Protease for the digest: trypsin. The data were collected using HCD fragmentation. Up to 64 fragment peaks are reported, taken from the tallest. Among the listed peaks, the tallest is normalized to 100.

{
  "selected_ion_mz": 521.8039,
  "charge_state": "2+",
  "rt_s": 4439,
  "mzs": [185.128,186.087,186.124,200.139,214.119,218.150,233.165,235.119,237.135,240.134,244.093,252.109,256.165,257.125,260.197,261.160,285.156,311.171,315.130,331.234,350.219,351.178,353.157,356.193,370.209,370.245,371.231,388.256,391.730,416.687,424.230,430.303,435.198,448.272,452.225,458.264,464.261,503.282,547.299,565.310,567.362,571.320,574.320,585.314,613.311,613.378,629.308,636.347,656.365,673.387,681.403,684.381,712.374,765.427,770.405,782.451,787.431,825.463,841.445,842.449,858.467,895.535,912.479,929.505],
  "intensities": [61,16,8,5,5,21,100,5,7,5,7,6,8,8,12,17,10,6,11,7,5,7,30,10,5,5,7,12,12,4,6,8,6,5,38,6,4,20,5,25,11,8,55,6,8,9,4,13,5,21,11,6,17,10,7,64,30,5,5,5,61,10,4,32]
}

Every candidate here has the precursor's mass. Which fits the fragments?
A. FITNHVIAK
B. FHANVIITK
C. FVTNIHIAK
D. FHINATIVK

FITNHVIAK, labeled A.

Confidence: 99%
Peak labels:
mz,ion
218.15,y2
331.23,y3
430.30,y4
567.36,y5
681.40,y6
782.45,y7
391.73,y7++
895.54,y8
448.27,y8++
261.16,b2
613.31,b5
712.37,b6
825.46,b7
200.14,y2-H2O
765.43,y7-NH3
233.17,a2
585.31,a5
684.38,a6
350.22,internal-HVI
351.18,internal-NHV
353.16,internal-TNH
452.23,internal-TNHV
464.26,internal-NHVI
Further peaks fit a co-eluting peptide: IAANVADQLK (2+), giving b2 185.13, b3 256.17, y2 260.20, b4 370.21, y3 388.26, y4 503.28, y5 574.32, y6 673.39, y7 787.43, y8 858.47, y9 929.51